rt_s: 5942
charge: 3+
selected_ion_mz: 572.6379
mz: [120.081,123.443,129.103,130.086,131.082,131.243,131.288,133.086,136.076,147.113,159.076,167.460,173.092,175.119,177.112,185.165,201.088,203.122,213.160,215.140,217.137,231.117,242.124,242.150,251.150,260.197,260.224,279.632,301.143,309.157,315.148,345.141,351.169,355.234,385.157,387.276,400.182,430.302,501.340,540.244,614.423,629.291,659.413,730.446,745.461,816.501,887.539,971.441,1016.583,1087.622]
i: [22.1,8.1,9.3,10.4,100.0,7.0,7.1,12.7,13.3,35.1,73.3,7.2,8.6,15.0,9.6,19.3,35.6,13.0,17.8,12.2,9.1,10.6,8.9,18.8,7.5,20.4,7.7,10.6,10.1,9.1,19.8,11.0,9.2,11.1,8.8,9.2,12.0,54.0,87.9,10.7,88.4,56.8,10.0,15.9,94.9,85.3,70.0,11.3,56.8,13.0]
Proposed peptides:
- SAADVNAAEAAMLAGLLK	very strong, 99%
Elemental formula: C73H126N20O25S; Theoretical neutral mass: 1714.8924 Da; Intensity explained: 76%; Bonds covered: 12 of 17; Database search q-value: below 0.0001; Measured neutral mass: 1714.892 Da; Order not fixed by the main ion series: S1-A2, A3-D4, V5-A7, G15-L16
Explained peaks:
m/z 129.103: y1-H2O
m/z 130.086: y1-NH3
m/z 131.082: a2
m/z 147.113: y1
m/z 159.076: b2
m/z 173.092: AE-CO internal
m/z 201.088: AE internal
m/z 242.150: LAG internal
m/z 260.197: y2
m/z 345.141: b4
m/z 355.234: LAGL internal
m/z 400.182: ADVN internal
m/z 430.302: y4
m/z 501.340: y5
m/z 540.244: b6-H2O
m/z 614.423: y6
m/z 629.291: b7
m/z 745.461: y7
m/z 816.501: y8
m/z 887.539: y9
m/z 971.441: b11
m/z 1016.583: y10
m/z 1087.622: y11

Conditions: The sample derives from Paracoccus denitrificans SD1. Conditions of this sample: material: cells. Digestion protease: trypsin. The instrument in this experiment was Orbitrap Exploris 480; ions were fragmented by HCD.